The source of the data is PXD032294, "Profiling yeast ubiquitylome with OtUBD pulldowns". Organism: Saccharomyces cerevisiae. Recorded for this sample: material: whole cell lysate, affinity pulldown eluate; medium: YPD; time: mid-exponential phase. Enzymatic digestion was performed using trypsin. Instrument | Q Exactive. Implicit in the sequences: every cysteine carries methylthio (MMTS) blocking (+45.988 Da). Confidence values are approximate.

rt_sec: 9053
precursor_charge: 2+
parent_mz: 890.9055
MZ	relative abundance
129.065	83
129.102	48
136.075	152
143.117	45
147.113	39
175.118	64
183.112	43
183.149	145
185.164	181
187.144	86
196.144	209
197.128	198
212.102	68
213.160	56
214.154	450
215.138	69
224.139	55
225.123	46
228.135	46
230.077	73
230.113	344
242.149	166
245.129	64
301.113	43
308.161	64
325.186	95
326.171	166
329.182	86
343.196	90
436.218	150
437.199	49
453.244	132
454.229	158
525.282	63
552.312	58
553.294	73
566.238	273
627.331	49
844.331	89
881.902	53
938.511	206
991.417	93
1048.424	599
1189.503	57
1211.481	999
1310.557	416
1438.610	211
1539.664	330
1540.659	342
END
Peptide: QITQVYGFYDECLR (prob. 0.99)
Error: +0.2 ppm
Matched intensity: 78%
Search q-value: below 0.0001
Precursor neutral mass: 1779.796 Da
Residues the ladder does not order: Q1-I2, G7-F8, Y9-D10, C12-L13
Fragment matches: 1211.481 = y9+ | 1048.424 = y8+ | 214.154 = a2+ | 1310.557 = y10+ | 230.113 = internal TQ | 1540.659 = y12+ iso1 | 1539.664 = y12+ | 566.238 = y4+ | 1438.610 = y11+ | 197.128 = internal IT-H2O | 326.171 = b3-NH3+ | 242.149 = b2+ | 454.229 = b4-NH3+ | 136.075 = Imm-Y | 453.244 = b4-H2O+ | 325.186 = b3-H2O+ | 343.196 = b3+ | 844.331 = y6+ | 329.182 = internal TQV | 187.144 = internal IT-CO | 553.294 = b5-NH3+ | 215.138 = internal IT | 212.102 = internal TQ-H2O | 175.118 = y1+ | 552.312 = b5-H2O+ | 224.139 = b2-H2O+ | 881.902 = parent-H2O++ | 437.199 = y3+ | 228.135 = internal QV | 225.123 = b2-NH3+